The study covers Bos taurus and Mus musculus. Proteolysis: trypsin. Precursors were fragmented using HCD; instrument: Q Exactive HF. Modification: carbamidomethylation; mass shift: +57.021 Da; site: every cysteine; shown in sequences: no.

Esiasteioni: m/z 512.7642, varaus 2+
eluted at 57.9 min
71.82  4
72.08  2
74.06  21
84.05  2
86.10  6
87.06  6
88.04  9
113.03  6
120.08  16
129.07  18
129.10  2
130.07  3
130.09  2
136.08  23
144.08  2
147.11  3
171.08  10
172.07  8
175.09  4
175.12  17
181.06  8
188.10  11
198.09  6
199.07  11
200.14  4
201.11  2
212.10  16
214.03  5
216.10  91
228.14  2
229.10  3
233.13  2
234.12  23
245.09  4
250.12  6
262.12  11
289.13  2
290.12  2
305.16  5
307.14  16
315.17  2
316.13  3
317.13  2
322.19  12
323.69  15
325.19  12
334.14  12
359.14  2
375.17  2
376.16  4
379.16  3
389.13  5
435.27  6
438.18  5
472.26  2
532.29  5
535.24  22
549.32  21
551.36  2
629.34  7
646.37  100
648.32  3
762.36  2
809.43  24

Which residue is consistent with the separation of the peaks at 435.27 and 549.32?
A residue mass of 114.04, that of asparagine (N), matches the observed gap of 114.05.

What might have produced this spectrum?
{"TNYPNIFR": "99%"}

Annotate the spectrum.
| m/z | ion |
|---|---|
| 74.06 | a1 |
| 86.10 | Imm-L/I |
| 87.06 | Imm-N |
| 120.08 | Imm-F |
| 136.08 | Imm-Y |
| 175.12 | y1 |
| 188.10 | a2 |
| 198.09 | b2-H2O |
| 199.07 | b2-NH3 |
| 200.14 | internal-NI-CO |
| 212.10 | internal-PN |
| 216.10 | b2 |
| 228.14 | internal-NI |
| 305.16 | y2-NH3 |
| 315.17 | y5-NH3^2 |
| 322.19 | y2 |
| 323.69 | y5^2 |
| 325.19 | internal-PNI |
| 375.17 | internal-NYP |
| 379.16 | b3 |
| 435.27 | y3 |
| 472.26 | internal-PNIF |
| 532.29 | y4-NH3 |
| 549.32 | y4 |
| 629.34 | y5-NH3 |
| 646.37 | y5 |
| 809.43 | y6 |
Likely also present: NFNLPMCK (2+, m/z 512.24): y1 147.11, b2 262.12, y2 307.14, b3 376.16, y3 438.18, y4 535.24, y5 648.32, y6 762.36